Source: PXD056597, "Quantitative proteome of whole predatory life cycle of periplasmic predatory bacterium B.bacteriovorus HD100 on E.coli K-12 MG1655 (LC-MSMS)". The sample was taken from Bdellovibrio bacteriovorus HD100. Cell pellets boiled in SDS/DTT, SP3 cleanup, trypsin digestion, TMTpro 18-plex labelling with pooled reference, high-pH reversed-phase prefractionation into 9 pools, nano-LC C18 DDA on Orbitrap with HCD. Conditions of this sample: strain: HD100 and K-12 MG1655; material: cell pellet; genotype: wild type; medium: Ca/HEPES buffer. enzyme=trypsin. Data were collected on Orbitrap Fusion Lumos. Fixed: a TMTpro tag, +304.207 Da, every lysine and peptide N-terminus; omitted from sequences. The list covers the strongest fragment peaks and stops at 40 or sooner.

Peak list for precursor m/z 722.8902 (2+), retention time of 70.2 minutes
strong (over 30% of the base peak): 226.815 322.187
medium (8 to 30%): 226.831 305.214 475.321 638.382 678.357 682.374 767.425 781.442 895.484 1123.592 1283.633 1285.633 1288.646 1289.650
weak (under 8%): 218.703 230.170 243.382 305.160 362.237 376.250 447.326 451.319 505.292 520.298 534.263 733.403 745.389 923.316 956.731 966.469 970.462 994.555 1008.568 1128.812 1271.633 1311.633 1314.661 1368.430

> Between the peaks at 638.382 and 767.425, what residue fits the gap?
Subtraction gives 129.043, which matches the residue mass of glutamate (E) (129.043).

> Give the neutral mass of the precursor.
A neutral mass of 1443.766 Da follows from (m/z − 1.00728) × 2.

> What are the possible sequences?
GIYEQLDFR - very strong

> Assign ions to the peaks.
322.187 (y2), 678.357 (y5), 970.462 (y7), 362.237 (b1), 475.321 (b2), 638.382 (b3), 767.425 (b4), 895.484 (b5), 1008.568 (b6), 1123.592 (b7), 305.160 (y2-NH3), 447.326 (a2), 305.214 (intact tag)

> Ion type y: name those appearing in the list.
y2, y5 and y7.

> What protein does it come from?
YaeQ family protein (Bd1384, Q6MN76), residues 47 to 55.